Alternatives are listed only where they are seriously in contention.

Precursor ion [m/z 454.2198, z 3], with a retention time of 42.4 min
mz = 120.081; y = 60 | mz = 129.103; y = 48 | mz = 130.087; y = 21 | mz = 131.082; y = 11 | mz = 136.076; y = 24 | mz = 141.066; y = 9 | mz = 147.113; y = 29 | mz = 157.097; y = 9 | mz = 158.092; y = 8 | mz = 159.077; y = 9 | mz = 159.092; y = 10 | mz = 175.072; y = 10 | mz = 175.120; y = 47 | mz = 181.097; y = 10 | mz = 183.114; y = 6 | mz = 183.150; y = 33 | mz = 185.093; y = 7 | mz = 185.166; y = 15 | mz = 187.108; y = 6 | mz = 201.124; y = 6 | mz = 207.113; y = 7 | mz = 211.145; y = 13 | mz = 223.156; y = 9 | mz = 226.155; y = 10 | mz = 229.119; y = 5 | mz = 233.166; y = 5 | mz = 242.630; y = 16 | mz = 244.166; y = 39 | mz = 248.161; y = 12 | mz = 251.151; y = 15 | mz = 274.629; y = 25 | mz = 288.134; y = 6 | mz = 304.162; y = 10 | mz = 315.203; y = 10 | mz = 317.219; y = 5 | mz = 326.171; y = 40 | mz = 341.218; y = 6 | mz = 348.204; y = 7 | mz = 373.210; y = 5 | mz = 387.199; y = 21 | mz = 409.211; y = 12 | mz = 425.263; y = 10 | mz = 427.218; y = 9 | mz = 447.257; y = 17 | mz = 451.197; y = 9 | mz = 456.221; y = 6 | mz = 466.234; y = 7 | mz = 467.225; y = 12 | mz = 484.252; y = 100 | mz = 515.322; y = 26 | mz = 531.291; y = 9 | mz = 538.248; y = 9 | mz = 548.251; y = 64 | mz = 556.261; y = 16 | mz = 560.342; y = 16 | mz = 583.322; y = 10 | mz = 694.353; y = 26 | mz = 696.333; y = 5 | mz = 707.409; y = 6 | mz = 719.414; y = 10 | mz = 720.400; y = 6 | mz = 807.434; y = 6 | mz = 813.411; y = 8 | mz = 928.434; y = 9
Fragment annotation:
- a2, 131.082
- b2-H2O, 141.066
- y1-NH3, 158.092
- b2, 159.077
- y1, 175.120
- y4-CH4SO++, 242.630
- y4++, 274.629
- y2, 304.162
- internal PLD, 326.171
- y3-CH4SO, 387.199
- internal TPLD, 427.218
- y3, 451.197
- b5-H2O, 466.234
- y4-CH4SO, 484.252
- y4, 548.251
- internal PLDTE, 556.261
- y5-CH4SO, 583.322
- y7-CH4SO, 813.411
- y8-CH4SO, 928.434
Likeliest peptide: GTPLDTEVPM(ox)ER [fairly confident, 90%]
Modifications: oxidation on M10
Monoisotopic mass: 1359.6340 Da
Matched intensity: 41%
Bond coverage: 5 of 11
Species: Homo sapiens
Observed mass: 1359.638 Da

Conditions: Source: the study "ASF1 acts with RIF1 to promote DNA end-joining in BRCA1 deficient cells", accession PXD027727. The biological source of the sample is Homo sapiens. Sample details: strain: HEK293T; material: cells; genotype: SFB tag knock-in at endogenous RIF1 N-terminus; treatment: bait: SFB-RIF1; extract: soluble fraction, tandem affinity purification. Proteins were digested with trypsin. Acquisition: HCD on Q Exactive HF.